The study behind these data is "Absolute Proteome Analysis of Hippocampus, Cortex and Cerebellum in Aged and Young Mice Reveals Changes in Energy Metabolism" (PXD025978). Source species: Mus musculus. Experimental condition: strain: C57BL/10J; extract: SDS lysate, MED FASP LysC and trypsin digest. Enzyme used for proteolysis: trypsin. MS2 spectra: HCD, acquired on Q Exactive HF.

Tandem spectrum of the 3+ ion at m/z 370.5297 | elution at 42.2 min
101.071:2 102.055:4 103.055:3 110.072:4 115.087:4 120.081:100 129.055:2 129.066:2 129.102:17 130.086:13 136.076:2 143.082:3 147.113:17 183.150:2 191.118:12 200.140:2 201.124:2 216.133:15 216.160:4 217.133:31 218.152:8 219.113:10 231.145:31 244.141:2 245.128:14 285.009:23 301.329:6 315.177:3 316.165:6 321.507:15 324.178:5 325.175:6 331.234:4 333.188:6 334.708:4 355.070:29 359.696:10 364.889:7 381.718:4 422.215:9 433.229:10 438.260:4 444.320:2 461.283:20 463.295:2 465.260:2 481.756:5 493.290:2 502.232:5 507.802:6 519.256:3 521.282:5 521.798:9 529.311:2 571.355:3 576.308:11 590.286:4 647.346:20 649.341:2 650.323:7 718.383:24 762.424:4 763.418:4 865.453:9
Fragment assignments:
- 147.113: y1+ +K
- 218.152: y2+ +A
- 461.283: y4+ +SR
- 231.145: y4++
- 576.308: y5+ +N(+0.98)
- 647.346: y6+ +A
- 324.178: y6++
- 718.383: y7+ +A
- 359.696: y7++
- 865.453: y8+ +F
- 433.229: y8++
- 481.756: y9++ +P
- 321.507: y9+++
- 245.128: b2+ +FP
- 129.102: y1-H2O+
- 130.086: y1-NH3+
- 200.140: y2-H2O+
- 201.124: y2-NH3+
- 217.133: a2+
- 115.087: internal AA-CO
- 143.082: internal AA
- 191.118: internal FA-CO
- 219.113: internal FA
- 244.141: internal SR
- 315.177: internal SRA
- 316.165: internal PFA
- 502.232: internal PFAAN(+0.98)
- 120.081: imm. F
Suggested sequence: FPFAAN(+0.98)SRAK (prob. 99%)
Mods: deamidation on N6; Precursor mass error: +0.7 ppm; Explained intensity: 67%; Backbone bonds with an ion: 8 of 9; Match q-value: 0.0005; Species: Mus musculus; Measured neutral mass: 1108.567 Da; Stretches of unproven order: S7-R8